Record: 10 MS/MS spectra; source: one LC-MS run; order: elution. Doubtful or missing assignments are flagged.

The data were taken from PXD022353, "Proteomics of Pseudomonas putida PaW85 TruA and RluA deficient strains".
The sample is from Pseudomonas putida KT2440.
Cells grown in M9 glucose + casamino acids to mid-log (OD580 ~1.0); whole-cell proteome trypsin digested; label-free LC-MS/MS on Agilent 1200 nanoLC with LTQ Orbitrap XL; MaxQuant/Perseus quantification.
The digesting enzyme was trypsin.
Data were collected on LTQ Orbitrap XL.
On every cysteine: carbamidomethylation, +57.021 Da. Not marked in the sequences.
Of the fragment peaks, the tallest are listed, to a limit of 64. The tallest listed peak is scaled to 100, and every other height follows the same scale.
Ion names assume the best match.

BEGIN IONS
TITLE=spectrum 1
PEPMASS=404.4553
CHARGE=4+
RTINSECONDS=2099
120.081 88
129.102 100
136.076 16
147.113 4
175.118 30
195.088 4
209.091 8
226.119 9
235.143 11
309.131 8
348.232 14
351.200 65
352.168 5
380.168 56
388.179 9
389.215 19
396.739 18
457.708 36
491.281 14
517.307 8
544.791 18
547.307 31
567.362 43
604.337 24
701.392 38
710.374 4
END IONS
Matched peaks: 175.118 -> y1 +R; 389.215 -> y3 +VD; 517.307 -> y4 +K; 604.337 -> y5 +S; 701.392 -> y6 +P; 351.200 -> y6++; 544.791 -> y10++; 195.088 -> b2 +HG; 309.131 -> b4 +GG; 380.168 -> b5 +A; 457.708 -> b10++; 388.179 -> int SGKD; 120.081 -> Imm-F
Peptide: HGGGAFSGKDPSKVDR
Reliability: 99%
Protein's organism: Pseudomonas putida
Residues whose order the peaks leave open: H1-G2, S7-D10, V14-D15

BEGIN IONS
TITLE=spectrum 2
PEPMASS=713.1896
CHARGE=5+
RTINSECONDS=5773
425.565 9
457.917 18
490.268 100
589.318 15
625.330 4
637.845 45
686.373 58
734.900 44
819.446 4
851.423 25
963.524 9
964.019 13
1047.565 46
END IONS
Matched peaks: 589.318 -> y10++; 637.845 -> y11++ +P; 425.565 -> y11+++; 686.373 -> y12++ +P; 457.917 -> y12+++; 734.900 -> y13++ +P; 490.268 -> y13+++; 625.330 -> b5; 851.423 -> b7 +PE; 963.524 -> b17++; 1047.565 -> b19++ +PA; 964.019 -> b17++ isotope
Peptide: ERPLEPEPEVVKKPEPAPAPPPPPEPEVRPTR
Reliability: 60%

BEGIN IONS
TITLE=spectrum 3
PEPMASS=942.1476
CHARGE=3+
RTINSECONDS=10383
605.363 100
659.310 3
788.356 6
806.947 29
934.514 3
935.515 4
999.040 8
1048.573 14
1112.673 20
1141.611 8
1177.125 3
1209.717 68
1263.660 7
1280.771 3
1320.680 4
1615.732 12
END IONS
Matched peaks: 1112.673 -> y10; 1209.717 -> y11 +P; 605.363 -> y11++; 1280.771 -> y12 +A; 934.514 -> y18++; 999.040 -> y19++ +E; 1048.573 -> y20++ +V; 1141.611 -> y21++ +W; 1177.125 -> y22++ +A; 1615.732 -> b16
Peptide: ANNGDAWVEAAGKEMAPPQISAEVLKK
Reliability: 90%
Protein's organism: Pseudomonas putida
Residues whose order the peaks leave open: A1-D5, A10-M15, P18-K27

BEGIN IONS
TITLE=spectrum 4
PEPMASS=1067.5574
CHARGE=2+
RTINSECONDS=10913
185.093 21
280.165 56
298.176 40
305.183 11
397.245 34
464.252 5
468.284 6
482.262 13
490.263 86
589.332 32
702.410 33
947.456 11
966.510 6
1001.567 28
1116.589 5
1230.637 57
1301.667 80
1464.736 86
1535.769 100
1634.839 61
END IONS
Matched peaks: 305.183 -> y3 +SAK; 490.263 -> y5 +GQ; 589.332 -> y6 +V; 702.410 -> y7 +L; 1001.567 -> y10 +GEI; 1116.589 -> y11 +D; 1230.637 -> y12 +N; 1301.667 -> y13 +A; 1464.736 -> y14 +Y; 1535.769 -> y15 +A; 1634.839 -> y16 +V; 966.510 -> y19++ +PSI; 185.093 -> b2-H2O; 482.262 -> b5-H2O; 280.165 -> int PSI-H2O; 298.176 -> int PSI; 397.245 -> int PSIV; 468.284 -> int PSIVA
Peptide: TTPSIVAYANDGEILVGQSAK
Reliability: 99%
Protein's organism: Pseudomonas putida
Residues whose order the peaks leave open: P3-I5, G12-I14, G17-Q18, S19-K21

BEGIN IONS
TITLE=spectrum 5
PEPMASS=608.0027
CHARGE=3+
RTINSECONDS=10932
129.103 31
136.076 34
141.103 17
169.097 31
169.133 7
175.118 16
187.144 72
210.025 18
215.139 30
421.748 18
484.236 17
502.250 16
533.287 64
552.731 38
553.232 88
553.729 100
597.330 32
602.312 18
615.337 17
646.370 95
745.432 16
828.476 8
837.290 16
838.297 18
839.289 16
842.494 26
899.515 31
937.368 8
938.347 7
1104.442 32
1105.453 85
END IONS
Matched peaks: 175.118 -> y1 +R; 533.287 -> y4 +CVV; 646.370 -> y5 +L; 745.432 -> y6 +V; 842.494 -> y7 +P; 421.748 -> y7++; 899.515 -> y8 +G; 136.076 -> Imm-Y
Peptide: IYKEEIFGPVLCVVR
Reliability: 90%
Protein's organism: Pseudomonas putida
Residues whose order the peaks leave open: I1-F7, C12-V14

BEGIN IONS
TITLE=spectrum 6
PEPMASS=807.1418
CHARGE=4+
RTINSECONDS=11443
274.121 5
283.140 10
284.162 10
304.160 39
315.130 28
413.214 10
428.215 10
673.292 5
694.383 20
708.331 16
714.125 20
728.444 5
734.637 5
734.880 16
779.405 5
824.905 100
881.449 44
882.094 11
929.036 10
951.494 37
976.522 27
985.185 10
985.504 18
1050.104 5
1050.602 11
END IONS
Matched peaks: 413.214 -> y3 +HEK; 694.383 -> y6 +PAI; 976.522 -> y9 +PAN; 824.905 -> y15++; 881.449 -> y16++ +L; 315.130 -> b3 +ANE; 428.215 -> b4 +I; 283.140 -> int PGQ; 673.292 -> int PGQFEN
Peptide: ANEIVASDPEQYFLPGQFENPANPAIHEK
Reliability: 90%
Protein's organism: Pseudomonas putida
Residues whose order the peaks leave open: A1-E3, V5-F13, P15-N20, P21-N23, P24-I26, H27-K29

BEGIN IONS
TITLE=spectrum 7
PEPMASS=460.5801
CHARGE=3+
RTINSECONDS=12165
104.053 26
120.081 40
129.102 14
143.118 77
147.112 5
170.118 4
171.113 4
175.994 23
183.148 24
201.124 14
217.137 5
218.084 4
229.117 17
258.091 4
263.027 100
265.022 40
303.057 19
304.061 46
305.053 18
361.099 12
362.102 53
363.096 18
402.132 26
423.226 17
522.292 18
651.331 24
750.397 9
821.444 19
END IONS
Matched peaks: 147.112 -> y1 +K; 423.226 -> y3 +FE; 522.292 -> y4 +V; 651.331 -> y5 +E; 750.397 -> y6 +V; 821.444 -> y7 +A; 171.113 -> b2 +GL; 129.102 -> y1-H2O; 143.118 -> a2; 104.053 -> Imm-M; 120.081 -> Imm-F
Peptide: GLGSMIAVEVFEK
Reliability: 99%
Protein's organism: Pseudomonas putida
Residues whose order the peaks leave open: G1-L2, G3-I6, F11-E12

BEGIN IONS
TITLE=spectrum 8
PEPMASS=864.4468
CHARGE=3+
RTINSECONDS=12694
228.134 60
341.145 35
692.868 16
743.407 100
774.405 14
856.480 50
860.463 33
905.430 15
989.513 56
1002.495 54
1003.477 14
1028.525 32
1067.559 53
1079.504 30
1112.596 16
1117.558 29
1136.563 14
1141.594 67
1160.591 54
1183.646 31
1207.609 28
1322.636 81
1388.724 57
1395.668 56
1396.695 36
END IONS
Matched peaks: 860.463 -> y8; 989.513 -> y9 +E; 1136.563 -> y10 +F; 1207.609 -> y11 +A; 1322.636 -> y12 +D; 1067.559 -> y19++; 1160.591 -> y21++ +SV; 1028.525 -> b10; 1141.594 -> b11 +L; 692.868 -> b13++ +KD; 341.145 -> b4-H2O
Peptide: DGVSVAKEIELKDAFENMGAQLVK
Reliability: 90%
Protein's organism: Pseudomonas putida
Residues whose order the peaks leave open: D1-V3, S4-V5, A6-E10, N17-K24

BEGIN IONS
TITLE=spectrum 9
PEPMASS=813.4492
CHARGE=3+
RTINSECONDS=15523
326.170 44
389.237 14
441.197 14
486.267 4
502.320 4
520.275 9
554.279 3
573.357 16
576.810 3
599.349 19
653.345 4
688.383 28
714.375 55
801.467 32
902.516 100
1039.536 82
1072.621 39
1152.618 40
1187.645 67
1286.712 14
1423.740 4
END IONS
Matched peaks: 389.237 -> y3 +LEK; 502.320 -> y4 +L; 573.357 -> y5 +A; 688.383 -> y6 +D; 801.467 -> y7 +L; 902.516 -> y8 +T; 1072.621 -> y10 +GI; 1187.645 -> y11 +D; 1286.712 -> y12 +V; 486.267 -> b5; 599.349 -> b6 +L; 714.375 -> b7 +D; 1039.536 -> b10 +PLD; 520.275 -> b10++; 1152.618 -> b11 +I; 576.810 -> b11++; 1423.740 -> b14 +VDG; 326.170 -> int LDP; 441.197 -> int DPLD; 653.345 -> int PLDIVD
Peptide: SKGNVLDPLDIVDGITLDALLEK
Reliability: 99%
Protein's organism: Pseudomonas putida
Residues whose order the peaks leave open: S1-V5, P8-D10, L21-K23

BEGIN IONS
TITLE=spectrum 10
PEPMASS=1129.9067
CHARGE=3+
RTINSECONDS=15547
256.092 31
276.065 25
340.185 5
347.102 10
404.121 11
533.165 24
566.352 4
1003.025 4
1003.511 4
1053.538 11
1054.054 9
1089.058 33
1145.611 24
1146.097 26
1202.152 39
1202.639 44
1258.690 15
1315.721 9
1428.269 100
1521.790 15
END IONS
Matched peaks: 1003.025 -> y19++; 1053.538 -> y20++ +T; 1089.058 -> y21++ +A; 1145.611 -> y22++ +I; 1202.152 -> y23++ +L; 1258.690 -> y24++ +I; 1428.269 -> y27++ +PEL; 276.065 -> b2 +DC; 347.102 -> b3 +A; 404.121 -> b4 +G; 533.165 -> b5 +E; 340.185 -> int PEL; 566.352 -> int PELIL
Peptide: DCAGEPELILIATGSEVGLAVQAFDKLTEQGR
Reliability: 90%
Protein's organism: Pseudomonas putida
Residues whose order the peaks leave open: D1-C2, P6-L8, G14-R32